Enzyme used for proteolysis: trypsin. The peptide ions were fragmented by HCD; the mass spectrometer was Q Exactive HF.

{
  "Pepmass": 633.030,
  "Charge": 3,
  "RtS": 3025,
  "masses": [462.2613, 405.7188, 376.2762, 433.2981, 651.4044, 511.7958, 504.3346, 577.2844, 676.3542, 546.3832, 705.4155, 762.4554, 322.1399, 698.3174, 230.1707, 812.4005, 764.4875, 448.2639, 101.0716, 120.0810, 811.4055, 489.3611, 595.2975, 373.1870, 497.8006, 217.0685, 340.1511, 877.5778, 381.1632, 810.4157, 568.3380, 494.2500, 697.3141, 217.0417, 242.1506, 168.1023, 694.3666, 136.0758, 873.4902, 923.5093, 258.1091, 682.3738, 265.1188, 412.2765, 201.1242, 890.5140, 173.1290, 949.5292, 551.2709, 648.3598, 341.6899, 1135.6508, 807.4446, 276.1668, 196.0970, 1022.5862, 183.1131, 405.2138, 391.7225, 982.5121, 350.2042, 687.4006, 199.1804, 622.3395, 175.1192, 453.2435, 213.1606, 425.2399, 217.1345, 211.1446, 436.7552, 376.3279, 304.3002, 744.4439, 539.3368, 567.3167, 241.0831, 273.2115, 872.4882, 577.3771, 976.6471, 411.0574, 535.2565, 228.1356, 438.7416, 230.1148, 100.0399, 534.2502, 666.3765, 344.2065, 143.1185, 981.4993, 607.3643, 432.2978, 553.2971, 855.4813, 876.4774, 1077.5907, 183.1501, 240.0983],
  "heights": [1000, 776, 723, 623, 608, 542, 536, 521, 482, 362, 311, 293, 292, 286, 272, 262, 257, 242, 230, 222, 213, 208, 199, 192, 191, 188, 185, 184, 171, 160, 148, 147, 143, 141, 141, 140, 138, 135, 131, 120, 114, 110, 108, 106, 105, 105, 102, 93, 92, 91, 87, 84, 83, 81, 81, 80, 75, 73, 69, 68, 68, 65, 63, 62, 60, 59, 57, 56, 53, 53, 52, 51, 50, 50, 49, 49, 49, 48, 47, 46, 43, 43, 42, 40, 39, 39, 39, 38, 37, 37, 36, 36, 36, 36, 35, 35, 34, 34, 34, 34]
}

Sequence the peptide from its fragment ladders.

Taking the precursor at m/z 633.030 with its charge of 3+, we get a neutral mass of 1896.068 Da.

y ladder as read from the C-terminus, with water plus a proton (19.018) as the base:
y1 376.2762: +357.2584 = K(+229.16)
y2 489.3611: +113.0849 = L/I
y3 546.3832: +57.0221 = G
y5 762.4554: +216.0722 = a gap that could be D + T, or E + S
y6 890.5140: +128.0586 = Q
MH+ minus the last y ion: 1006.56 = a gap, left open

b ions in order from the N-terminus, measured from a proton (1.007):
b1 381.1632: +380.1559 = C(+47.98) with the terminal +229.16
b2 494.2500: +113.0868 = L/I
b3 595.2975: +101.0475 = T
b4 694.3666: +99.0691 = V
b5 807.4446: +113.0780 = L/I

From b 807.4446, y 890.5140 and the neutral mass: 200.12 = a gap that could be L/I + S, or T + V

Partial sequence: (+229.16)-C(+47.98)LTVL[gap 200.12]Q[gap 216.0722]GLK(+229.16). I and L are not distinguished.

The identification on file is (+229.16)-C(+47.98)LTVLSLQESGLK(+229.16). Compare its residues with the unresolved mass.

The gap of 200.12 is SL, calculated 200.116.
The gap of 216.0722 is ES, calculated 216.075.
Its calculated mass is 1896.064 Da, and the precursor gives 1896.068.

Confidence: good
Ion assignments:
m/z 101.0716: immonium Q
m/z 230.1707: tag ion
m/z 376.2762: y1
m/z 381.1632: b1
m/z 436.7552: y6-H2O(2+)
m/z 489.3611: y2
m/z 494.2500: b2
m/z 546.3832: y3
m/z 577.2844: b3-H2O
m/z 595.2975: b3
m/z 676.3542: b4-H2O
m/z 694.3666: b4
m/z 744.4439: y5-H2O
m/z 762.4554: y5
m/z 807.4446: b5
m/z 873.4902: y6-NH3
m/z 876.4774: b6-H2O
m/z 890.5140: y6